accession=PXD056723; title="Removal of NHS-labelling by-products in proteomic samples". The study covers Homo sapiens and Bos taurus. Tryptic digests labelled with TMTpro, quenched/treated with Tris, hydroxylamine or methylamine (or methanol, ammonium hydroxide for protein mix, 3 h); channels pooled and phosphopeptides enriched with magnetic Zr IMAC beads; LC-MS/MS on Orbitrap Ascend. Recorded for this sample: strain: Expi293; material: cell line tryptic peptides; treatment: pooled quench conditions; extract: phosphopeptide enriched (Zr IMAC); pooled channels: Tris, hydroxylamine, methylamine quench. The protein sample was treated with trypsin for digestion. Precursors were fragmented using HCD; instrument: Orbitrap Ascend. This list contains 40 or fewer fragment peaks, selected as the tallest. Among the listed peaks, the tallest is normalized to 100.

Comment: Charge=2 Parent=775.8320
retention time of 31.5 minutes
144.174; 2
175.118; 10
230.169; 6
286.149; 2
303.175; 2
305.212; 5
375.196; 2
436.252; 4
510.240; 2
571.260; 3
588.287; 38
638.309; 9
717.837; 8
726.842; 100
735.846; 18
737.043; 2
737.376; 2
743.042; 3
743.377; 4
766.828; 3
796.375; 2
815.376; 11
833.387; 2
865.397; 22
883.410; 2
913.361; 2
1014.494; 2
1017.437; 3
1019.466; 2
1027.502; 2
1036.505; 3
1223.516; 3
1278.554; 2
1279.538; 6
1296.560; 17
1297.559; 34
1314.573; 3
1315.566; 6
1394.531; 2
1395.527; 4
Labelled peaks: 726.842 parent-H3PO4++, 588.287 y5, 865.397 b6-H3PO4, 815.376 y8-H3PO4, 175.118 y1, 638.309 b3, 305.212 tag ion, 436.252 b1, 571.260 y5-NH3, 766.828 parent-H2O++, 1017.437 y10-H3PO4, 303.175 y2, 913.361 y8, 1019.466 b8-H3PO4, 796.375 b5, 286.149 y2-NH3
Shortlist: {"(tmtpro)-MSDTGS(ph)PGMQR": "99%"}
Mods: a TMTpro tag on the N-terminus and phosphorylation on S6
Chemical formula: C52[13C]7H101N16[15N]2O24PS2
Calculated monoisotopic mass: 1549.6591 Da
Explained intensity: 62%
Measured neutral mass: 1549.649 Da
Residues the ladder does not order: S2-D3, T4-G5, P7-M9